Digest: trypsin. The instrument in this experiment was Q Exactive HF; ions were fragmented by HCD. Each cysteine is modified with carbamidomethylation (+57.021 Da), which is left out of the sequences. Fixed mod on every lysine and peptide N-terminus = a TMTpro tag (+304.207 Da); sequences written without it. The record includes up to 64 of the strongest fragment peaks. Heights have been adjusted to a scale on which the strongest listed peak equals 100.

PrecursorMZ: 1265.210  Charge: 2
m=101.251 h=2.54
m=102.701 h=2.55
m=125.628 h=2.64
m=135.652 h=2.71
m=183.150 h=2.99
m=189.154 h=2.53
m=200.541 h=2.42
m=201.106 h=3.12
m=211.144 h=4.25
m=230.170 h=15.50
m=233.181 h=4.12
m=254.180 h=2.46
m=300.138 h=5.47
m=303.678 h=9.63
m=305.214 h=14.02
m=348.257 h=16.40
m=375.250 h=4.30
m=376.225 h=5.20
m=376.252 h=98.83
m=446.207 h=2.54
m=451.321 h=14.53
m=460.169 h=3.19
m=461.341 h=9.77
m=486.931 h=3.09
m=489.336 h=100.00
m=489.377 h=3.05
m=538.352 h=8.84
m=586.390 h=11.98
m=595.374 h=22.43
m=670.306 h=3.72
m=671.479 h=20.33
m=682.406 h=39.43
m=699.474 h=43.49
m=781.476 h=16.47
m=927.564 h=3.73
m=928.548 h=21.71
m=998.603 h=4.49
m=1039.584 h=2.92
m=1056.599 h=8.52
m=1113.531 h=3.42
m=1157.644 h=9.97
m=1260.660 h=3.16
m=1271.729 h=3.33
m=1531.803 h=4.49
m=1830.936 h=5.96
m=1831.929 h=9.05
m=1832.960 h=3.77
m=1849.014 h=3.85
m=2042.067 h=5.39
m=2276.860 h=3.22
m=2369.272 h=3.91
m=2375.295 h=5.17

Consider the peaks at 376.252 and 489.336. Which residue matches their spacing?
They sit 113.084 apart, and that matches leucine or isoleucine (L/I) (residue mass 113.084).

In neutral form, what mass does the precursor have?
By the relation M = (m/z − 1.00728) × 2, M is 2528.405 Da.

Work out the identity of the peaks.
451.321: y1, 538.352: y2, 595.374: y3, 682.406: y4, 781.476: y5, 928.548: y6, 1056.599: y7, 1157.644: y8, 1531.803: y11, 1830.936: y14, 376.252: b1, 489.336: b2, 586.390: b3, 699.474: b4, 927.564: b6, 998.603: b7, 1039.584: y7-NH3, 348.257: a1, 461.341: a2, 671.479: a4, 183.150: internal-LP-CO, 211.144: internal-LP, 300.138: internal-PMA, 446.207: internal-ACTL, 460.169: internal-PMAC, 670.306: internal-PLPMAC, 305.214: intact tag, 1831.929: y14 isotope

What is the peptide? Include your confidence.
ALPLPMACTLTQFVSGSK
Reliability: 99%
Other candidates: none close

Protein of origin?
Activating transcription factor 7-interacting protein 1 (ATF7IP, Q6VMQ6), residues 1221 to 1238.

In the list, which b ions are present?
b1, b2, b3, b4, b6 and b7.

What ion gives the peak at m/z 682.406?
Peak m/z 682.406 -> y4: the last 4 residues (SGSK), charge 1+.